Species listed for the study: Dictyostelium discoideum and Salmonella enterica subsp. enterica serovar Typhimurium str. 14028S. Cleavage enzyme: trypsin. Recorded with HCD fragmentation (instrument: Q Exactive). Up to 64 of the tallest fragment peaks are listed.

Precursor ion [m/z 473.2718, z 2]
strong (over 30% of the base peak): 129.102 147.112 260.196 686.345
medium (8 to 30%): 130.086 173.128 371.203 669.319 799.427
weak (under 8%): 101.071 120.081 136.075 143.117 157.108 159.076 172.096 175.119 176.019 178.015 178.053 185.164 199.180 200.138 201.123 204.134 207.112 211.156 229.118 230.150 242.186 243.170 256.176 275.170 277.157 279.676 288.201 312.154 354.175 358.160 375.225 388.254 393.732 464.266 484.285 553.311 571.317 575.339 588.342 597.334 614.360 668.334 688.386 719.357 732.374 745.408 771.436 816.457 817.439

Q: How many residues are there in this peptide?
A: 8 residues.

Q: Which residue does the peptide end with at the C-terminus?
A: Residue: lysine (K).

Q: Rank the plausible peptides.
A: RVDLSDLK [99%]

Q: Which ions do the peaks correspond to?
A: 147.112: y1, 260.196: y2, 375.225: y3, 575.339: y5, 256.176: b2, 371.203: b3, 484.285: b4, 571.317: b5, 686.345: b6, 799.427: b7, 129.102: y1-H2O, 130.086: y1-NH3, 242.186: y2-H2O, 243.170: y2-NH3, 354.175: b3-NH3, 553.311: b5-H2O, 277.157: b5-H2O 2+, 668.334: b6-H2O, 669.319: b6-NH3, 771.436: a7, 464.266: prec-H2O 2+, 173.128: int(LS-CO), 201.123: int(LS), 229.118: int(DL)